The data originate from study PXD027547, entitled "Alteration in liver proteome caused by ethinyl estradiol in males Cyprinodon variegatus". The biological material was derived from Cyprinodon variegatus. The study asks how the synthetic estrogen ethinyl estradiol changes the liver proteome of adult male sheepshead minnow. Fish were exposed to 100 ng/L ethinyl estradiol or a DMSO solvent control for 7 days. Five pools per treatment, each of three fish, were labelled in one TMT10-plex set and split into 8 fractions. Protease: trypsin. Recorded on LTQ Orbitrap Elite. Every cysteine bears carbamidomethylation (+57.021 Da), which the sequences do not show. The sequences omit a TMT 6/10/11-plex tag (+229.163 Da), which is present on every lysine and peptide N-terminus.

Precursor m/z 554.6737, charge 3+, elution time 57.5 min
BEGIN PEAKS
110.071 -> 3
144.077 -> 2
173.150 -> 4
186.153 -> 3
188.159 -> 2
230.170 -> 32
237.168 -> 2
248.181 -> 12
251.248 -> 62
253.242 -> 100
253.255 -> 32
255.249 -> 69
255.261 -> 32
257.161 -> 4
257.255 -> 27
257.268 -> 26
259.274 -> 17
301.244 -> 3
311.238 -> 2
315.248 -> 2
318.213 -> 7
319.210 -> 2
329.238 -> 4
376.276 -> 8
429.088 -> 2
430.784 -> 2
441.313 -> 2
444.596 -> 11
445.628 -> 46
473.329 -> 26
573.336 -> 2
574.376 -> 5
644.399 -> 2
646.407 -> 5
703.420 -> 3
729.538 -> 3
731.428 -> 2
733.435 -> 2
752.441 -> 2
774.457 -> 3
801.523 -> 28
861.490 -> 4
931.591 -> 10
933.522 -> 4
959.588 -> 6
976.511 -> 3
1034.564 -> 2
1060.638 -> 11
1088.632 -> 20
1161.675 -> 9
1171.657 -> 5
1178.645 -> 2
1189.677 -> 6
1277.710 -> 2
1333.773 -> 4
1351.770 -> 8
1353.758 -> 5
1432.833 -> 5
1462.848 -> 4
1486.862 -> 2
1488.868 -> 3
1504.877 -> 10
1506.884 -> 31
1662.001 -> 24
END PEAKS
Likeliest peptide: VKDSAETPK
Reliability: 99%
Mods: only the fixed ones; Calculated monoisotopic mass: 1660.9968 Da; Precursor mass error: +1.5 ppm; Matched intensity: 25%; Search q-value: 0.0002; Measured neutral mass: 1660.999 Da
Assignments: 376.28 y1, 473.33 y2, 237.17 y2++, 574.38 y3, 703.42 y4, 774.46 y5, 861.49 y6, 976.51 y7, 1333.77 y8, 329.24 b1, 801.52 b3, 959.59 b5, 1088.63 b6, 1189.68 b7, 301.24 a1, 1060.64 a6, 1662.00 precursor, 230.17 intact tag